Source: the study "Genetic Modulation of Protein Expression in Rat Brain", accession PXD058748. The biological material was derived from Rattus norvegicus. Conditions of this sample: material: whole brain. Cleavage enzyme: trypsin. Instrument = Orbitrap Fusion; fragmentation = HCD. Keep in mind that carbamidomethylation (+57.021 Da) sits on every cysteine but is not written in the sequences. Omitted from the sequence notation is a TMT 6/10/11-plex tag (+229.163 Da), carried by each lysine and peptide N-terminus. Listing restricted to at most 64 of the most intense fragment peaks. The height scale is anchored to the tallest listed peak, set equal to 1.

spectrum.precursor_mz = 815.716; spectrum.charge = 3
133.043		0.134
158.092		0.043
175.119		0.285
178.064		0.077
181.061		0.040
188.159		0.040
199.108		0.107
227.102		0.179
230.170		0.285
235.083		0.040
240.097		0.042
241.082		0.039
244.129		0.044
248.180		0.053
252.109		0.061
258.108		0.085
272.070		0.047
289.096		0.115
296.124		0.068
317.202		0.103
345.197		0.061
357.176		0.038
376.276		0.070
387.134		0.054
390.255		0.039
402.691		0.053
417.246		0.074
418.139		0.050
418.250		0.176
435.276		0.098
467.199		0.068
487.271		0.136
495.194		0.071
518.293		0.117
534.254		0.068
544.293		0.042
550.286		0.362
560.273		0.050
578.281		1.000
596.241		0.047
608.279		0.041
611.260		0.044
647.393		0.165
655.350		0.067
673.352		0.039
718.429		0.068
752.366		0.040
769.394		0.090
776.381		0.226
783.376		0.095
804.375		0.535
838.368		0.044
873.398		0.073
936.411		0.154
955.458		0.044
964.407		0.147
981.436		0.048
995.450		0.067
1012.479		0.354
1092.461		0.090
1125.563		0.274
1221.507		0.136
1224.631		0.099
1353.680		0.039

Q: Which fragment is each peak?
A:
* 175.119 = y1+ +R
* 417.246 = y3+ +LE
* 518.293 = y4+ +T
* 655.350 = y5+ +H
* 769.394 = y6+ +N
* 955.458 = y8+ +GE
* 1012.479 = y9+ +G
* 1125.563 = y10+ +I
* 1224.631 = y11+ +V
* 1353.680 = y12+ +E
* 317.202 = b1+ +S
* 418.250 = b2+ +T
* 578.281 = b3+ +C
* 804.375 = b5+ +PE
* 964.407 = b6+ +C
* 1092.461 = b7+ +Q
* 1221.507 = b8+ +E
* 158.092 = y1-NH3+
* 752.366 = y6-NH3+
* 995.450 = y9-NH3+
* 560.273 = b3-H2O+
* 390.255 = a2+
* 550.286 = a3+
* 776.381 = a5+
* 936.411 = a6+
* 199.108 = internal PE-CO
* 227.102 = internal PE
* 240.097 = internal QE-H2O
* 252.109 = internal NH
* 258.108 = internal QE
* 289.096 = internal CQ
* 357.176 = internal QEV
* 387.134 = internal CPE
* 418.139 = internal ECQ
* 133.043 = immonium C(cam)
* 230.170 = whole tag

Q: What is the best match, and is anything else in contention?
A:
1. STCPECQEVIGGENHTLER [0.99]

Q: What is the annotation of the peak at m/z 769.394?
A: At m/z 769.394 the ion is y6+, which denotes the last 6 residues (NHTLER), charge 1+.

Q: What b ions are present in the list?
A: b1, b2, b3, b5, b6, b7 and b8.